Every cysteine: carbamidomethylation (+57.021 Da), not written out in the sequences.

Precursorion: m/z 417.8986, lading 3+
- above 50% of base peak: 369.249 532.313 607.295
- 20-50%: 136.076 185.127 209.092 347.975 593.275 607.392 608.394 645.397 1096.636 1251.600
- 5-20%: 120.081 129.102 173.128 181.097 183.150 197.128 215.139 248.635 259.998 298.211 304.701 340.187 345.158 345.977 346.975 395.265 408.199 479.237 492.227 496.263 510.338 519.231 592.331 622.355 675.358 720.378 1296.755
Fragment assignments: 136.076 immonium Y, 185.127 y1, 298.211 y2, 369.249 y3, 408.199 b5, 479.237 b6, 532.313 y4, 607.295 b7, 645.397 y5, 720.378 b8
Likeliest peptide: GGGHVAQIYAIR[+10.0083] - 0.99
Modified residues: a heavy SILAC label on R12
Calculated mass: 1250.6759 Da
Error: -1.6 ppm
Intensity explained: 47%
Protein match: Small ribosomal subunit protein uS9 (RPS16, P62249)
Species: Homo sapiens
Measured neutral mass: 1250.674 Da
Stretches of unproven order: G1-V5

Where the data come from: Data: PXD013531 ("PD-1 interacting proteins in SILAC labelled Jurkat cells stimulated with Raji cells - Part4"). Taxon: Homo sapiens. Recorded for this sample: strain: Jurkat T cells with heavy-labelled Raji B cells; material: PD-1-OST affinity-purified complexes from cell lysate; extract: Strep-Tactin affinity purification. Digest: trypsin. Instrument = Orbitrap Fusion Lumos. Peaks come from MaxQuant's processed lists, in which most multiply charged fragments are given as 1+.